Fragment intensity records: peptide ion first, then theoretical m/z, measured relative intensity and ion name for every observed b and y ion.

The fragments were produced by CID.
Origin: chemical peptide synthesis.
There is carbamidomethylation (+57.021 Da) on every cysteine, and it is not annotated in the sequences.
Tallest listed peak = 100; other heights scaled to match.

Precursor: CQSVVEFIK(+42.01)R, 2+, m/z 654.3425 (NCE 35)
289.10(26) <b2>
345.22(19) <y2>
376.13(11) <b3>
458.31(28) <y3>
475.20(11) <b4>
574.27(13) <b5>
605.38(34) <y4>
703.31(8) <b6>
734.42(63) <y5>
833.49(100) <y6>
850.38(6) <b7>
932.56(23) <y7>
963.46(7) <b8>
1019.59(65) <y8>
1133.57(9) <b9>

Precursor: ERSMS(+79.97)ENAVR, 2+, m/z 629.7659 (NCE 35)
274.19(24) <y2>
286.15(31) <b2>
345.22(44) <y3>
373.18(5) <b3>
378.16(1) <y6++>
459.27(65) <y4>
487.19(1) <y8++>
504.22(23) <b4>
565.24(95) <y9++>
588.31(100) <y5>
671.22(2) <b5>
755.31(29) <y6>
800.26(5) <b6>
886.35(9) <y7>
914.31(6) <b7>
973.38(36) <y8>
985.34(7) <b8>
1084.41(22) <b9>
1129.48(1) <y9>

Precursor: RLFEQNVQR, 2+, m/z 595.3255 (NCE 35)
175.12(14) <y1>
270.19(9) <b2>
303.18(7) <y2>
337.68(3) <b5++>
394.71(8) <b6++>
402.25(9) <y3>
417.26(24) <b3>
444.24(9) <b7++>
516.29(14) <y4>
517.27(2) <y8++>
546.30(85) <b4>
644.35(100) <y5>
674.36(35) <b5>
773.39(23) <y6>
788.40(56) <b6>
887.47(60) <b7>
920.46(57) <y7>
1015.53(89) <b8>
1033.54(70) <y8>

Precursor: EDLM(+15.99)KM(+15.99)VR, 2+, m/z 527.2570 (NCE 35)
274.19(6) <y2>
348.68(6) <y5++>
405.22(100) <y6++>
421.22(19) <y3>
462.74(56) <y7++>
505.20(12) <b4>
549.32(25) <y4>
696.35(12) <y5>

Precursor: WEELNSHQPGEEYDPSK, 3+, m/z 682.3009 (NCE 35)
316.13(13) <b2>
331.20(27) <y3>
445.17(5) <b3>
446.22(4) <y4>
448.70(2) <b7++>
511.23(23) <y9++>
512.73(9) <b8++>
558.26(3) <b4>
561.25(1) <b9++>
575.26(2) <y10++>
589.76(3) <b10++>
609.29(10) <y5>
643.79(3) <y11++>
654.29(7) <b11++>
672.30(3) <b5>
718.81(5) <b12++>
738.33(13) <y6>
744.32(20) <y13++>
800.87(24) <y14++>
857.85(28) <b14++>
865.39(100) <y15++>
867.37(6) <y7>
896.39(4) <b7>
924.39(4) <y8>
929.91(19) <y16++>
949.90(3) <b16++>
1021.45(23) <y9>
1024.45(7) <b8>
1149.51(1) <y10>

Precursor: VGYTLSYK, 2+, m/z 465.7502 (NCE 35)
147.11(3) <y1>
157.10(23) <b2>
310.18(6) <y2>
320.16(13) <b3>
387.71(30) <y6++>
397.21(23) <y3>
416.22(2) <y7++>
421.21(10) <b4>
510.29(27) <y4>
534.29(6) <b5>
611.34(65) <y5>
621.32(1) <b6>
774.40(100) <y6>
784.39(2) <b7>
831.42(86) <y7>

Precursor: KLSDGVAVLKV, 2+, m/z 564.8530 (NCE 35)
242.19(19) <b2>
246.18(27) <y2>
251.14(2) <b5++>
265.19(3) <y5++>
300.67(2) <b6++>
329.22(3) <b3>
336.19(2) <b7++>
343.23(6) <y7++>
359.27(16) <y3>
385.72(3) <b8++>
400.75(6) <y8++>
442.27(6) <b9++>
444.25(35) <b4>
458.33(8) <y4>
501.27(13) <b5>
506.31(100) <b10++>
529.37(32) <y5>
600.34(10) <b6>
628.44(2) <y6>
671.37(11) <b7>
685.46(37) <y7>
770.44(44) <b8>
800.49(6) <y8>
883.52(98) <b9>
887.52(32) <y9>
1000.60(32) <y10>
1011.62(10) <b10>

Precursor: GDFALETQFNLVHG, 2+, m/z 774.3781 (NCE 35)
312.17(10) <y3>
320.12(7) <b3>
391.16(16) <b4>
425.25(25) <y4>
458.24(2) <y8++>
504.25(34) <b5>
522.76(2) <y9++>
539.29(33) <y5>
579.30(3) <y10++>
614.82(13) <y11++>
633.29(42) <b6>
686.36(72) <y6>
688.35(16) <y12++>
734.34(22) <b7>
736.86(21) <b13++>
745.87(15) <y13++>
814.42(32) <y7>
862.39(29) <b8>
915.47(100) <y8>
1009.46(30) <b9>
1044.51(92) <y9>
1123.51(18) <b10>
1157.59(34) <y10>
1228.63(6) <y11>
1236.59(14) <b11>
1335.66(16) <b12>

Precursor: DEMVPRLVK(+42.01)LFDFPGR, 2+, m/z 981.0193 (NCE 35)
329.19(3) <y3>
376.12(2) <b3>
476.26(80) <y4>
591.29(2) <y5>
728.34(1) <b6>
738.36(2) <y6>
743.93(4) <y12++>
793.46(3) <y13++>
851.44(2) <y7>
858.98(37) <y14++>
923.51(100) <y15++>
940.49(2) <b8>
1021.55(3) <y8>
1110.60(3) <b9>
1120.61(2) <y9>
1223.68(2) <b10>
1233.70(3) <y10>
1370.75(15) <b11>
1389.80(1) <y11>
1485.78(85) <b12>
1486.85(76) <y12>
1632.85(6) <b13>
1786.92(1) <b15>

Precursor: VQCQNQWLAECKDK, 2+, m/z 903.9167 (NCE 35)
262.14(1) <y2>
388.16(4) <b3>
390.23(3) <y3>
516.22(2) <b4>
550.27(30) <y4>
630.27(4) <b5>
646.31(2) <y10++>
679.31(25) <y5>
710.34(3) <y11++>
750.35(57) <y6>
758.33(8) <b6>
773.35(5) <b12++>
790.35(100) <y12++>
830.86(9) <b13++>
854.38(10) <y13++>
863.43(30) <y7>
944.40(7) <b7>
1049.51(36) <y8>
1057.49(10) <b8>
1128.53(7) <b9>
1177.57(12) <y9>
1257.57(8) <b10>
1291.61(19) <y10>
1417.60(2) <b11>
1419.67(9) <y11>
1545.69(3) <b12>
1579.70(17) <y12>
1660.72(4) <b13>

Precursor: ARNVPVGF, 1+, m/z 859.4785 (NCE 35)
322.18(6) <y3>
342.19(34) <b3>
419.23(100) <y4>
441.26(38) <b4>
518.30(9) <y5>
538.31(4) <b5>
632.34(6) <y6>
637.38(30) <b6>
694.40(32) <b7>
788.44(4) <y7>